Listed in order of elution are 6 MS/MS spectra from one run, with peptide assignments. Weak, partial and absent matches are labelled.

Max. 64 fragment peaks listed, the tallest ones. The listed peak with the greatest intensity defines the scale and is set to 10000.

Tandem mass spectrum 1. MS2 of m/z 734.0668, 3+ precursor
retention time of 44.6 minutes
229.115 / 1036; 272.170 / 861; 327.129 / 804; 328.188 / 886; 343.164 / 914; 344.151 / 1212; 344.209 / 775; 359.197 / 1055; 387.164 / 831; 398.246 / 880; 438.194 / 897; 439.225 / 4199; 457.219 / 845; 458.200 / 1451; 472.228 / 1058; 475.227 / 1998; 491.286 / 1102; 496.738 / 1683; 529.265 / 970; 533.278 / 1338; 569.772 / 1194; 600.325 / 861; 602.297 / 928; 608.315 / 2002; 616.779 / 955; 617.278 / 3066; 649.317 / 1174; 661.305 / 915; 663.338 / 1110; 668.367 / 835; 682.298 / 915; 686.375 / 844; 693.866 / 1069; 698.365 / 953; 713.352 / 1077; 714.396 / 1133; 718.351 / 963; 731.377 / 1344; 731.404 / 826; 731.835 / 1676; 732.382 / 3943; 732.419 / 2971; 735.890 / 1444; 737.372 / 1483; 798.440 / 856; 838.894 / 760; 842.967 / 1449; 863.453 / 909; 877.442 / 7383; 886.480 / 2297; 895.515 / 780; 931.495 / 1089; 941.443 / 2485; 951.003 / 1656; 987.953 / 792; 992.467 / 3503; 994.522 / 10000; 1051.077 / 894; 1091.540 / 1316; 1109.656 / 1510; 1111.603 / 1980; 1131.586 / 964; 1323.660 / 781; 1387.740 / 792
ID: VLSESGLKPVVVDPNQDLYK
Probability: 0.99
Annotated peaks:
229.115 / 1036 "unassigned"; 272.170 / 861 "unassigned"; 327.129 / 804 "int(DPN)"; 328.188 / 886 "unassigned"; 343.164 / 914 "unassigned"; 344.151 / 1212 "unassigned"; 344.209 / 775 "unassigned"; 359.197 / 1055 "unassigned"; 387.164 / 831 "unassigned"; 398.246 / 880 "unassigned"; 438.194 / 897 "unassigned"; 439.225 / 4199 "y7(2+)"; 457.219 / 845 "unassigned"; 458.200 / 1451 "unassigned"; 472.228 / 1058 "unassigned"; 475.227 / 1998 "unassigned"; 491.286 / 1102 "unassigned"; 496.738 / 1683 "y8(2+)"; 529.265 / 970 "unassigned"; 533.278 / 1338 "unassigned"; 569.772 / 1194 "unassigned"; 600.325 / 861 "unassigned"; 602.297 / 928 "unassigned"; 608.315 / 2002 "unassigned"; 616.779 / 955 "unassigned"; 617.278 / 3066 "unassigned"; 649.317 / 1174 "y5-NH3"; 661.305 / 915 "unassigned"; 663.338 / 1110 "unassigned"; 668.367 / 835 "b7-H2O"; 682.298 / 915 "unassigned"; 686.375 / 844 "b7"; 693.866 / 1069 "y12(2+)"; 698.365 / 953 "unassigned"; 713.352 / 1077 "unassigned"; 714.396 / 1133 "unassigned"; 718.351 / 963 "unassigned"; 731.377 / 1344 "unassigned"; 731.404 / 826 "unassigned"; 731.835 / 1676 "unassigned"; 732.382 / 3943 "unassigned"; 732.419 / 2971 "unassigned"; 735.890 / 1444 "unassigned"; 737.372 / 1483 "unassigned"; 798.440 / 856 "unassigned"; 838.894 / 760 "unassigned"; 842.967 / 1449 "y15(2+)"; 863.453 / 909 "unassigned"; 877.442 / 7383 "y7"; 886.480 / 2297 "y16(2+)"; 895.515 / 780 "unassigned"; 931.495 / 1089 "unassigned"; 941.443 / 2485 "unassigned"; 951.003 / 1656 "y17(2+)"; 987.953 / 792 "unassigned"; 992.467 / 3503 "y8"; 994.522 / 10000 "y18(2+)"; 1051.077 / 894 "unassigned"; 1091.540 / 1316 "y9"; 1109.656 / 1510 "b11"; 1111.603 / 1980 "unassigned"; 1131.586 / 964 "unassigned"; 1323.660 / 781 "unassigned"; 1387.740 / 792 "unassigned"

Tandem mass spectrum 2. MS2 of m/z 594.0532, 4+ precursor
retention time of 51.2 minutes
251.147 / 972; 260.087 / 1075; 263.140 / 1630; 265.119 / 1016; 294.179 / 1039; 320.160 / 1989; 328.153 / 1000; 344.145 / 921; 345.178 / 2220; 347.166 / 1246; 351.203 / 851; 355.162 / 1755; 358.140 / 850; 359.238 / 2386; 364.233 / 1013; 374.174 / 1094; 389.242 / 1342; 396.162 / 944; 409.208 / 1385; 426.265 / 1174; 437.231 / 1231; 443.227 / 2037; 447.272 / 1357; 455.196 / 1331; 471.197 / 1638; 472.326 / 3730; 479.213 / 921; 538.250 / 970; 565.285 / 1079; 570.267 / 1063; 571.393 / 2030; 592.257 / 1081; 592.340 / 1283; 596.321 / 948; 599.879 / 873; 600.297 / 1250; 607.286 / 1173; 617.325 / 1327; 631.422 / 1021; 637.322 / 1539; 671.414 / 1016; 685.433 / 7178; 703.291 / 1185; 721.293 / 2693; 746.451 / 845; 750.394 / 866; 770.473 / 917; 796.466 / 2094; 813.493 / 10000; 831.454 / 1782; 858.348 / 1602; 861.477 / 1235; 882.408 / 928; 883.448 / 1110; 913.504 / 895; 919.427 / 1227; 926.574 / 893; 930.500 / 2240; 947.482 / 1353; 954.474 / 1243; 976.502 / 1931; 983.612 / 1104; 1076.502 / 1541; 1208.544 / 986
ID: MELLHSYGFEHVVTLNNLEK
Probability: 0.90
Annotated peaks:
251.147 / 972 "unassigned"; 260.087 / 1075 "unassigned"; 263.140 / 1630 "unassigned"; 265.119 / 1016 "unassigned"; 294.179 / 1039 "unassigned"; 320.160 / 1989 "unassigned"; 328.153 / 1000 "unassigned"; 344.145 / 921 "unassigned"; 345.178 / 2220 "unassigned"; 347.166 / 1246 "unassigned"; 351.203 / 851 "unassigned"; 355.162 / 1755 "unassigned"; 358.140 / 850 "unassigned"; 359.238 / 2386 "unassigned"; 364.233 / 1013 "unassigned"; 374.174 / 1094 "b3"; 389.242 / 1342 "y3"; 396.162 / 944 "unassigned"; 409.208 / 1385 "unassigned"; 426.265 / 1174 "unassigned"; 437.231 / 1231 "unassigned"; 443.227 / 2037 "unassigned"; 447.272 / 1357 "unassigned"; 455.196 / 1331 "unassigned"; 471.197 / 1638 "unassigned"; 472.326 / 3730 "unassigned"; 479.213 / 921 "unassigned"; 538.250 / 970 "unassigned"; 565.285 / 1079 "unassigned"; 570.267 / 1063 "unassigned"; 571.393 / 2030 "unassigned"; 592.257 / 1081 "unassigned"; 592.340 / 1283 "unassigned"; 596.321 / 948 "unassigned"; 599.879 / 873 "unassigned"; 600.297 / 1250 "y5-NH3"; 607.286 / 1173 "unassigned"; 617.325 / 1327 "y5"; 631.422 / 1021 "unassigned"; 637.322 / 1539 "unassigned"; 671.414 / 1016 "unassigned"; 685.433 / 7178 "unassigned"; 703.291 / 1185 "unassigned"; 721.293 / 2693 "unassigned"; 746.451 / 845 "unassigned"; 750.394 / 866 "y13(2+)"; 770.473 / 917 "unassigned"; 796.466 / 2094 "unassigned"; 813.493 / 10000 "unassigned"; 831.454 / 1782 "y7"; 858.348 / 1602 "unassigned"; 861.477 / 1235 "unassigned"; 882.408 / 928 "unassigned"; 883.448 / 1110 "unassigned"; 913.504 / 895 "y8-NH3"; 919.427 / 1227 "unassigned"; 926.574 / 893 "unassigned"; 930.500 / 2240 "unassigned"; 947.482 / 1353 "unassigned"; 954.474 / 1243 "unassigned"; 976.502 / 1931 "unassigned"; 983.612 / 1104 "unassigned"; 1076.502 / 1541 "unassigned"; 1208.544 / 986 "unassigned"

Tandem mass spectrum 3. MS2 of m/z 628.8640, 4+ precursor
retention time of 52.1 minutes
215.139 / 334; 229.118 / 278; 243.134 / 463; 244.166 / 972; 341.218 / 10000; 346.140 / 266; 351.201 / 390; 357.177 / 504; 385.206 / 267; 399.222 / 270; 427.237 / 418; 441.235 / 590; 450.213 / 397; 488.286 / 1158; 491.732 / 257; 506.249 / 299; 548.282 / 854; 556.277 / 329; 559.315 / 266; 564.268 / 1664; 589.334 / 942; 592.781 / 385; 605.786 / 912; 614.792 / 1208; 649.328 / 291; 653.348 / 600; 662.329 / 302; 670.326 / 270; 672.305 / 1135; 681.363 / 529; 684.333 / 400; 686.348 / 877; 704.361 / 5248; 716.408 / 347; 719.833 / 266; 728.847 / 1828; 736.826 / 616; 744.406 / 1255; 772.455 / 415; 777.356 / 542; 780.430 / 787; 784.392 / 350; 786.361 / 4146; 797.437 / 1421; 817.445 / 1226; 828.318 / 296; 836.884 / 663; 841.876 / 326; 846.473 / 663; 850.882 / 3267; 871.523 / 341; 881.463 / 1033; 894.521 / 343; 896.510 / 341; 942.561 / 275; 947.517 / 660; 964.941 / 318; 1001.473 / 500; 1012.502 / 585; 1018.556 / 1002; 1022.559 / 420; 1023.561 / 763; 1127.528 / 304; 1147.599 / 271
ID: RKPPQLLVLLGPFVDSEHPEIK
Probability: 0.60
Annotated peaks:
215.139 / 334 "unassigned"; 229.118 / 278 "unassigned"; 243.134 / 463 "unassigned"; 244.166 / 972 "unassigned"; 341.218 / 10000 "unassigned"; 346.140 / 266 "unassigned"; 351.201 / 390 "unassigned"; 357.177 / 504 "unassigned"; 385.206 / 267 "unassigned"; 399.222 / 270 "unassigned"; 427.237 / 418 "unassigned"; 441.235 / 590 "unassigned"; 450.213 / 397 "unassigned"; 488.286 / 1158 "unassigned"; 491.732 / 257 "unassigned"; 506.249 / 299 "unassigned"; 548.282 / 854 "unassigned"; 556.277 / 329 "unassigned"; 559.315 / 266 "unassigned"; 564.268 / 1664 "unassigned"; 589.334 / 942 "unassigned"; 592.781 / 385 "unassigned"; 605.786 / 912 "unassigned"; 614.792 / 1208 "unassigned"; 649.328 / 291 "y11(2+)"; 653.348 / 600 "unassigned"; 662.329 / 302 "unassigned"; 670.326 / 270 "unassigned"; 672.305 / 1135 "unassigned"; 681.363 / 529 "unassigned"; 684.333 / 400 "unassigned"; 686.348 / 877 "unassigned"; 704.361 / 5248 "unassigned"; 716.408 / 347 "unassigned"; 719.833 / 266 "unassigned"; 728.847 / 1828 "unassigned"; 736.826 / 616 "unassigned"; 744.406 / 1255 "unassigned"; 772.455 / 415 "unassigned"; 777.356 / 542 "unassigned"; 780.430 / 787 "unassigned"; 784.392 / 350 "unassigned"; 786.361 / 4146 "unassigned"; 797.437 / 1421 "unassigned"; 817.445 / 1226 "unassigned"; 828.318 / 296 "unassigned"; 836.884 / 663 "unassigned"; 841.876 / 326 "unassigned"; 846.473 / 663 "unassigned"; 850.882 / 3267 "unassigned"; 871.523 / 341 "unassigned"; 881.463 / 1033 "unassigned"; 894.521 / 343 "unassigned"; 896.510 / 341 "unassigned"; 942.561 / 275 "unassigned"; 947.517 / 660 "unassigned"; 964.941 / 318 "unassigned"; 1001.473 / 500 "unassigned"; 1012.502 / 585 "unassigned"; 1018.556 / 1002 "unassigned"; 1022.559 / 420 "unassigned"; 1023.561 / 763 "unassigned"; 1127.528 / 304 "unassigned"; 1147.599 / 271 "unassigned"

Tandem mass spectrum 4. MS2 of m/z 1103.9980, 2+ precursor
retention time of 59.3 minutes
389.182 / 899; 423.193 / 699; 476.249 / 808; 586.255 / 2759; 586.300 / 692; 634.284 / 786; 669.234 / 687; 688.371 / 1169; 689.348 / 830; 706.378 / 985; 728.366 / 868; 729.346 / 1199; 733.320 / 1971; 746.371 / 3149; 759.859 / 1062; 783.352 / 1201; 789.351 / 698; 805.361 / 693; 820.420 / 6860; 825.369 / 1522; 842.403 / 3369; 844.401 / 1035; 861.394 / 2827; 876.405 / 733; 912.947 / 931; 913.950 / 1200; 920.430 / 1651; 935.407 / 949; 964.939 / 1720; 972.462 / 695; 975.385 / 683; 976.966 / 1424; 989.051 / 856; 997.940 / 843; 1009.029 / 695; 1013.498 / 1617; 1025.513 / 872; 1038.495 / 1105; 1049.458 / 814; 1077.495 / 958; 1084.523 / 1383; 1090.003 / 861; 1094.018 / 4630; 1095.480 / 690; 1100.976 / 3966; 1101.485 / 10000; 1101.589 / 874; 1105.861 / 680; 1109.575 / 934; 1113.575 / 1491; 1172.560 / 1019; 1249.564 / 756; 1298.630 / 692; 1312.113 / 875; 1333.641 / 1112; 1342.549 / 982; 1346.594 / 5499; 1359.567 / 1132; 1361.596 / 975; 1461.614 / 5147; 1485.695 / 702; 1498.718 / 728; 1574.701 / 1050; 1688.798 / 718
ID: EFLENIDPASSEAAFYEM[Oxidation]K
Probability: 0.90
Annotated peaks:
389.182 / 899 "unassigned"; 423.193 / 699 "y3"; 476.249 / 808 "unassigned"; 586.255 / 2759 "y4"; 586.300 / 692 "unassigned"; 634.284 / 786 "unassigned"; 669.234 / 687 "unassigned"; 688.371 / 1169 "unassigned"; 689.348 / 830 "unassigned"; 706.378 / 985 "unassigned"; 728.366 / 868 "b6-H2O"; 729.346 / 1199 "b6-NH3"; 733.320 / 1971 "y5"; 746.371 / 3149 "b6"; 759.859 / 1062 "unassigned"; 783.352 / 1201 "unassigned"; 789.351 / 698 "unassigned"; 805.361 / 693 "unassigned"; 820.420 / 6860 "unassigned"; 825.369 / 1522 "unassigned"; 842.403 / 3369 "unassigned"; 844.401 / 1035 "unassigned"; 861.394 / 2827 "b7"; 876.405 / 733 "unassigned"; 912.947 / 931 "unassigned"; 913.950 / 1200 "unassigned"; 920.430 / 1651 "unassigned"; 935.407 / 949 "unassigned"; 964.939 / 1720 "unassigned"; 972.462 / 695 "unassigned"; 975.385 / 683 "unassigned"; 976.966 / 1424 "unassigned"; 989.051 / 856 "unassigned"; 997.940 / 843 "unassigned"; 1009.029 / 695 "unassigned"; 1013.498 / 1617 "unassigned"; 1025.513 / 872 "unassigned"; 1038.495 / 1105 "unassigned"; 1049.458 / 814 "unassigned"; 1077.495 / 958 "unassigned"; 1084.523 / 1383 "unassigned"; 1090.003 / 861 "unassigned"; 1094.018 / 4630 "unassigned"; 1095.480 / 690 "prec-NH3(2+)"; 1100.976 / 3966 "unassigned"; 1101.485 / 10000 "unassigned"; 1101.589 / 874 "unassigned"; 1105.861 / 680 "unassigned"; 1109.575 / 934 "unassigned"; 1113.575 / 1491 "unassigned"; 1172.560 / 1019 "unassigned"; 1249.564 / 756 "unassigned"; 1298.630 / 692 "unassigned"; 1312.113 / 875 "unassigned"; 1333.641 / 1112 "unassigned"; 1342.549 / 982 "unassigned"; 1346.594 / 5499 "y12"; 1359.567 / 1132 "unassigned"; 1361.596 / 975 "unassigned"; 1461.614 / 5147 "y13"; 1485.695 / 702 "unassigned"; 1498.718 / 728 "unassigned"; 1574.701 / 1050 "y14"; 1688.798 / 718 "unassigned"

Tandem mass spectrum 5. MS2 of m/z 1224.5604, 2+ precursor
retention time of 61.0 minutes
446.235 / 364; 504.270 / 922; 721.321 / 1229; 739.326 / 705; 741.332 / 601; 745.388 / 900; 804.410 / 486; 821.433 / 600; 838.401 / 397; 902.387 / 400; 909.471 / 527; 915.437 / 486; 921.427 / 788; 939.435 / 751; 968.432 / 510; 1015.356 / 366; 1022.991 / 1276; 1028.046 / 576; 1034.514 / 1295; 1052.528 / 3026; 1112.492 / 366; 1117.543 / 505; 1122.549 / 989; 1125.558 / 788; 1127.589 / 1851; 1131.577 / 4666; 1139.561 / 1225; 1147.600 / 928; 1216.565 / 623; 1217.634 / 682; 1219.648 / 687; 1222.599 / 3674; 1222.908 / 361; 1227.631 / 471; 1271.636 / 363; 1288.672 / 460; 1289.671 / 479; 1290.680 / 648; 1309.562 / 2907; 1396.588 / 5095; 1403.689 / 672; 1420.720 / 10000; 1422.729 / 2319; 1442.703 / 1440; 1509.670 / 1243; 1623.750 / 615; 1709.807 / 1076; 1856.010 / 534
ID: AYSSGSSVSLISPDEMEGFEDIK
Probability: 0.90
Annotated peaks:
446.235 / 364 "unassigned"; 504.270 / 922 "y4"; 721.321 / 1229 "b8-H2O"; 739.326 / 705 "b8"; 741.332 / 601 "unassigned"; 745.388 / 900 "unassigned"; 804.410 / 486 "unassigned"; 821.433 / 600 "unassigned"; 838.401 / 397 "unassigned"; 902.387 / 400 "unassigned"; 909.471 / 527 "unassigned"; 915.437 / 486 "unassigned"; 921.427 / 788 "b10-H2O"; 939.435 / 751 "b10"; 968.432 / 510 "y8"; 1015.356 / 366 "unassigned"; 1022.991 / 1276 "unassigned"; 1028.046 / 576 "unassigned"; 1034.514 / 1295 "b11-H2O"; 1052.528 / 3026 "b11"; 1112.492 / 366 "unassigned"; 1117.543 / 505 "unassigned"; 1122.549 / 989 "unassigned"; 1125.558 / 788 "unassigned"; 1127.589 / 1851 "unassigned"; 1131.577 / 4666 "unassigned"; 1139.561 / 1225 "b12"; 1147.600 / 928 "unassigned"; 1216.565 / 623 "unassigned"; 1217.634 / 682 "unassigned"; 1219.648 / 687 "unassigned"; 1222.599 / 3674 "unassigned"; 1222.908 / 361 "unassigned"; 1227.631 / 471 "unassigned"; 1271.636 / 363 "unassigned"; 1288.672 / 460 "unassigned"; 1289.671 / 479 "unassigned"; 1290.680 / 648 "unassigned"; 1309.562 / 2907 "y11"; 1396.588 / 5095 "y12"; 1403.689 / 672 "unassigned"; 1420.720 / 10000 "unassigned"; 1422.729 / 2319 "unassigned"; 1442.703 / 1440 "unassigned"; 1509.670 / 1243 "y13"; 1623.750 / 615 "unassigned"; 1709.807 / 1076 "y15"; 1856.010 / 534 "unassigned"

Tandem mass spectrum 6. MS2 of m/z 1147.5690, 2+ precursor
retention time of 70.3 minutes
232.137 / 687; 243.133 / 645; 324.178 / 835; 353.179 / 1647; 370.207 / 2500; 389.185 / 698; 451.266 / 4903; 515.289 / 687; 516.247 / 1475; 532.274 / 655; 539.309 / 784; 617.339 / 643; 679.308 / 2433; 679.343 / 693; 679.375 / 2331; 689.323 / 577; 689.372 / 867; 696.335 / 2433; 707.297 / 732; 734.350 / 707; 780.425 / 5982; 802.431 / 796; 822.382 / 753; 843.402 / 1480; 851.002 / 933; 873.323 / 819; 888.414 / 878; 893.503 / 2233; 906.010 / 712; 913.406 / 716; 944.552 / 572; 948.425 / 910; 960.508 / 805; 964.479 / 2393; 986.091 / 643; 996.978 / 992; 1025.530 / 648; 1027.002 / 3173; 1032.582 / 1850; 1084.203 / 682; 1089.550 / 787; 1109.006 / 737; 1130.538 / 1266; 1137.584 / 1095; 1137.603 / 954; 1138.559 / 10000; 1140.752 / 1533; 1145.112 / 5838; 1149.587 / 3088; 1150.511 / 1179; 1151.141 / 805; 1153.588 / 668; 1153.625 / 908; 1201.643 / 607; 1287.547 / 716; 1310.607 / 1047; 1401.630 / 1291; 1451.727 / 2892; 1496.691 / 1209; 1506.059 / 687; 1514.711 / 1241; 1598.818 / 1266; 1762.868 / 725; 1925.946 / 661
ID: QIQYYFSDENLITDIYLR
Probability: 0.90
Annotated peaks:
232.137 / 687 "unassigned"; 243.133 / 645 "unassigned"; 324.178 / 835 "unassigned"; 353.179 / 1647 "b3-NH3"; 370.207 / 2500 "b3"; 389.185 / 698 "unassigned"; 451.266 / 4903 "y3"; 515.289 / 687 "unassigned"; 516.247 / 1475 "b4-NH3"; 532.274 / 655 "unassigned"; 539.309 / 784 "unassigned"; 617.339 / 643 "unassigned"; 679.308 / 2433 "b5-NH3"; 679.343 / 693 "unassigned"; 679.375 / 2331 "y5"; 689.323 / 577 "unassigned"; 689.372 / 867 "unassigned"; 696.335 / 2433 "b5"; 707.297 / 732 "unassigned"; 734.350 / 707 "unassigned"; 780.425 / 5982 "y6"; 802.431 / 796 "unassigned"; 822.382 / 753 "unassigned"; 843.402 / 1480 "b6"; 851.002 / 933 "unassigned"; 873.323 / 819 "unassigned"; 888.414 / 878 "unassigned"; 893.503 / 2233 "y7"; 906.010 / 712 "unassigned"; 913.406 / 716 "b7-NH3"; 944.552 / 572 "unassigned"; 948.425 / 910 "unassigned"; 960.508 / 805 "unassigned"; 964.479 / 2393 "unassigned"; 986.091 / 643 "unassigned"; 996.978 / 992 "unassigned"; 1025.530 / 648 "unassigned"; 1027.002 / 3173 "y16(2+)"; 1032.582 / 1850 "unassigned"; 1084.203 / 682 "unassigned"; 1089.550 / 787 "unassigned"; 1109.006 / 737 "unassigned"; 1130.538 / 1266 "unassigned"; 1137.584 / 1095 "unassigned"; 1137.603 / 954 "unassigned"; 1138.559 / 10000 "prec-H2O(2+)"; 1140.752 / 1533 "unassigned"; 1145.112 / 5838 "unassigned"; 1149.587 / 3088 "unassigned"; 1150.511 / 1179 "unassigned"; 1151.141 / 805 "unassigned"; 1153.588 / 668 "unassigned"; 1153.625 / 908 "unassigned"; 1201.643 / 607 "unassigned"; 1287.547 / 716 "unassigned"; 1310.607 / 1047 "unassigned"; 1401.630 / 1291 "b11"; 1451.727 / 2892 "y12"; 1496.691 / 1209 "b12-H2O"; 1506.059 / 687 "unassigned"; 1514.711 / 1241 "b12"; 1598.818 / 1266 "y13"; 1762.868 / 725 "unassigned"; 1925.946 / 661 "unassigned"

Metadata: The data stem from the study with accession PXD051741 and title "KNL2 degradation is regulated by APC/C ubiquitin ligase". This one is from Arabidopsis thaliana. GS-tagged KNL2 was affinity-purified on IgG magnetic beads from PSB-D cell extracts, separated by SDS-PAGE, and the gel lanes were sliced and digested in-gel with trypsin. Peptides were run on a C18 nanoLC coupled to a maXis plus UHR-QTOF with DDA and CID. The protease used was trypsin. For these measurements the instrument was maXis.